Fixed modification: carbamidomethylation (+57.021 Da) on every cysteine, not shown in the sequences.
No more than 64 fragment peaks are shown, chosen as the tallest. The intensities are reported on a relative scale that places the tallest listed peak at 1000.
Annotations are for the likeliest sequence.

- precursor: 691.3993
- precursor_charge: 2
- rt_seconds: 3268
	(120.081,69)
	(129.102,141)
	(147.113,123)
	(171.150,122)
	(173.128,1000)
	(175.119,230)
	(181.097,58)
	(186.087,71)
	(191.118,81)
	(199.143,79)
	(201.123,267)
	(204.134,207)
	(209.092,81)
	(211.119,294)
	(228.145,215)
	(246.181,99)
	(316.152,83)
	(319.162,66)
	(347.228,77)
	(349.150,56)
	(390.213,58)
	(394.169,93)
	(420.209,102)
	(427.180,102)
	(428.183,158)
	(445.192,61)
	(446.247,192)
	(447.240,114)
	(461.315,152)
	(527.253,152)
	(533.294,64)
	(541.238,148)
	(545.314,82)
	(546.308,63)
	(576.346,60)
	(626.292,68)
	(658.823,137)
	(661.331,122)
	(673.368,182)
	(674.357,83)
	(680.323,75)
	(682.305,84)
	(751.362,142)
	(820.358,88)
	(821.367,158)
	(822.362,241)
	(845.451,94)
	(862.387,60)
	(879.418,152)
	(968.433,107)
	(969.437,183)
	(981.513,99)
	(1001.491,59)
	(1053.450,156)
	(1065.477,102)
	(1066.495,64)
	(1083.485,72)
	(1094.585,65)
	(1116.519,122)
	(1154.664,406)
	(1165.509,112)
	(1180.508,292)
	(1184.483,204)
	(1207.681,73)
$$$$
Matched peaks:
  175.119 y1 +R
  845.451 y8
  1154.664 y11 +PVL
  228.145 b2 +AR
  981.513 b10
  1094.585 b11 +I
  1207.681 b12 +I
  211.119 b2-NH3
Proposed peptides:
  ARPVLGSNGEIIR | probable, 90%
Chemical formula: C59H104N20O18
Theoretical neutral mass: 1380.7837 Da
Precursor error: +0.2 ppm
Share of listed intensity explained: 17%
Cleavages seen: 5 of 12
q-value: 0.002
Neutral mass: 1380.784 Da
Residues whose order the peaks leave open: A1-R2, P3-L5, G6-E10
Apparently also in the isolation window: SIDGEQAM(ox)LTDGK/2 at m/z 690.82, with y1 147.113, b2 201.123, y2 204.134, b3 316.152, y3 319.162, y4 420.209, y5 533.294, y7 751.362

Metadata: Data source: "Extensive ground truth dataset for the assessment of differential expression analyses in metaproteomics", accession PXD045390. The proteins were cleaved with trypsin. The spectra come from Orbitrap Exploris 480, and fragmentation was by HCD.